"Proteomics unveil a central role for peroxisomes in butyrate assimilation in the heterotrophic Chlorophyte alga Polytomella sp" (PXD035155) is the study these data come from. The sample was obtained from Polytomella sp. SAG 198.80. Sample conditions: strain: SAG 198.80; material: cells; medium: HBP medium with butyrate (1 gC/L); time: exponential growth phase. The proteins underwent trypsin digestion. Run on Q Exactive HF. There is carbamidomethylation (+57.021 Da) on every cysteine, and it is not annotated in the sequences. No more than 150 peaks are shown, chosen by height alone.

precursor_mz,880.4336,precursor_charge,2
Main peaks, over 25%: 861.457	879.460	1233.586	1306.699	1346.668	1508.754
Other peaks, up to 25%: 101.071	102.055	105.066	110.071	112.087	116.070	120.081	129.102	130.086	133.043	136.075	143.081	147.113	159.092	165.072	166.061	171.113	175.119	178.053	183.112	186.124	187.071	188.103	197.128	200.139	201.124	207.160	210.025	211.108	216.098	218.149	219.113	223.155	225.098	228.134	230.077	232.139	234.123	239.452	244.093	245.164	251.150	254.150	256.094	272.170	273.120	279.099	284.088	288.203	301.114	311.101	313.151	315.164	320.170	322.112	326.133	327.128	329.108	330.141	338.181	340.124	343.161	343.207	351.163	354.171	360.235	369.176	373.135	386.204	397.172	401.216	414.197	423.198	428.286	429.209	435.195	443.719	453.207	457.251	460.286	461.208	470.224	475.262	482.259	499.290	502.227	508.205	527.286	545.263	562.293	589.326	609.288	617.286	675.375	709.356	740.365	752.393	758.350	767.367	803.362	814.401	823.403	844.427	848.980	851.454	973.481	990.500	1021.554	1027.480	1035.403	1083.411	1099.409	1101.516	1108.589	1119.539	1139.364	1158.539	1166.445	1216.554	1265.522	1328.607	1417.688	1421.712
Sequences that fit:
1. LNDAINEEWLSDKGR: 0.99
Calculated monoisotopic mass: 1758.8537 Da
Backbone bonds with an ion: 13 of 14
Fragment annotation:
  175.119 y1
  232.139 y2
  360.235 y3
  475.262 y4
  562.293 y5
  675.375 y6
  861.457 y7
  990.500 y8
  1119.539 y9
  1233.586 y10
  1346.668 y11
  709.356 y12^2
  228.134 b2
  343.161 b3
  414.197 b4
  527.286 b5
  343.207 y3-NH3
  457.251 y4-H2O
  545.263 y5-NH3
  844.427 y7-NH3
  973.481 y8-NH3
  1216.554 y10-NH3
  758.350 y13-NH3^2
  211.108 b2-NH3
  326.133 b3-NH3
  397.172 b4-NH3
  200.139 a2
  315.164 a3
  386.204 a4
  499.290 a5
  183.112 int. LS-H2O
  186.124 int. KG
  187.071 int. DA
  201.124 int. LS
  216.098 int. NE-CO
  230.077 int. ND
  244.093 int. NE
  301.114 int. NDA
  373.135 int. NEE
  502.227 int. WLSD
  102.055 imm E
  112.087 imm R-NH3
  159.092 imm W